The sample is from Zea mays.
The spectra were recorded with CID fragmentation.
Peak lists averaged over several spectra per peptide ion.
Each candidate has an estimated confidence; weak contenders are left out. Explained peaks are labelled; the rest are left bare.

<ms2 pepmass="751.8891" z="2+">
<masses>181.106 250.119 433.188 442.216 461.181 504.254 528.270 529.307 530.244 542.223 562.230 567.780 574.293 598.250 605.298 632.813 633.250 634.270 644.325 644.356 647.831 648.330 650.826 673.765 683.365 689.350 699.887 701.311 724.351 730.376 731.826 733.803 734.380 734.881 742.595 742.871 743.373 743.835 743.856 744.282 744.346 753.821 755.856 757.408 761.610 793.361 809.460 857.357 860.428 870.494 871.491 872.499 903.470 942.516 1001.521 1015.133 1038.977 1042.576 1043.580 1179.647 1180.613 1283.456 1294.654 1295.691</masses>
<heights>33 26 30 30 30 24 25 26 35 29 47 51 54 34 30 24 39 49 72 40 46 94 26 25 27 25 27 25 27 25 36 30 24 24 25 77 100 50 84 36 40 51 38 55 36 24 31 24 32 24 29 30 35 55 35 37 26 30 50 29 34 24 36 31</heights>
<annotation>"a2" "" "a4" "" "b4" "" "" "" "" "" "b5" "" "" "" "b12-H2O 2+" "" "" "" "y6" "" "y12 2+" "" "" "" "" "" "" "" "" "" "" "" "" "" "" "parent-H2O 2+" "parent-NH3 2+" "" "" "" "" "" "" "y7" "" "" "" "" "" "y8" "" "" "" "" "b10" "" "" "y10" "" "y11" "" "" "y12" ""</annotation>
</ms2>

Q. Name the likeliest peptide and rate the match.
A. HADHTAILAAPETR, probability 99%

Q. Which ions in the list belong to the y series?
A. y6, y7, y8, y10, y11 and y12.

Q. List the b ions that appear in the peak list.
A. b4, b5 and b10.